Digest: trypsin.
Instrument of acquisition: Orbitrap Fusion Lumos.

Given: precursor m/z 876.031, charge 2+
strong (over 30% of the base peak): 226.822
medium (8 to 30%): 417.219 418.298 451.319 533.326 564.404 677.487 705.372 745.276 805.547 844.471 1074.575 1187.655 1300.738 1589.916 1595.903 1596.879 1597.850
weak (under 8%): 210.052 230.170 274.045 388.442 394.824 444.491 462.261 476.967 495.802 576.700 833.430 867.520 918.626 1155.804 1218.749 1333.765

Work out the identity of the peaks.
451.319  y1
564.404  y2
677.487  y3
805.547  y4
918.626  y5
1218.749  y8
1333.765  y9
418.298  b1
533.326  b2
705.372  b4
833.430  b5
1074.575  b7
1187.655  b8
1300.738  b9
867.520  parent-NH3^2+

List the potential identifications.
1) (tmtpro)-LN(deam)GDQLQILK(tmtpro) - firm, 99%

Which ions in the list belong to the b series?
b1, b2, b4, b5, b7, b8 and b9.